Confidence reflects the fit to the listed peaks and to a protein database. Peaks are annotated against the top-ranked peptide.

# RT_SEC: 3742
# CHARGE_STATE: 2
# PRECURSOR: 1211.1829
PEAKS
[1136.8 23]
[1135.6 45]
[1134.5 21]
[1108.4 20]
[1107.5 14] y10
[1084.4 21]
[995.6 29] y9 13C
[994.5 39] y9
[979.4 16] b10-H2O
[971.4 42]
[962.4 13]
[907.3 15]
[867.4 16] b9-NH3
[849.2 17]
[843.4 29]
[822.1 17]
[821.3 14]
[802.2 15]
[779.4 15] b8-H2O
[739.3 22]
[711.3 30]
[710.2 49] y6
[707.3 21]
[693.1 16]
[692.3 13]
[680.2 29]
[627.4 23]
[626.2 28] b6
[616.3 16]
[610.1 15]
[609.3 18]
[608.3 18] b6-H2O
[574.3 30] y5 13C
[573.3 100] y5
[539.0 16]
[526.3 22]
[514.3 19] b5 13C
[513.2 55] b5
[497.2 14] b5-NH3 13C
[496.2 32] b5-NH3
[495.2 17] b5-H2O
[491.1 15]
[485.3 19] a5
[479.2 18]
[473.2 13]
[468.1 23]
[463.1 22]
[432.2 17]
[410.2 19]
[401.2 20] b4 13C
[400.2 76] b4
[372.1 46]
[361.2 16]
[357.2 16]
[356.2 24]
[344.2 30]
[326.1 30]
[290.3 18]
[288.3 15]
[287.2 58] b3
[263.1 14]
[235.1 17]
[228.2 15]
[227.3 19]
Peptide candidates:
  TANILLNGSLIGFIGQVHPSLEK (prob. 90%)
Modified residues: none
Formula: C110H181N29O32
Theoretical neutral mass: 2420.3427 Da
Mass error: +3.5 ppm
Bonds covered: 8 of 22
Protein: Phenylalanine--tRNA ligase beta subunit (pheT, P17922)
Residues: 657-679
Taxon: Bacillus subtilis
Observed mass: 2420.351 Da
Order not fixed by the main ion series: T1-N3, N7-F13, G15-V17, P19-K23

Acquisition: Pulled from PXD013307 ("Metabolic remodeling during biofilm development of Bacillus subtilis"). The sample material stems from Bacillus subtilis subsp. subtilis NCIB 3610 = ATCC 6051 = DSM 10. The sample: strain: NCIB 3610; material: pellicle biofilm cells; time: 32 h. Peptides were generated by digestion with trypsin. Spectra were acquired by HCD fragmentation. Expect fragment mass errors of up to 0.5 m/z.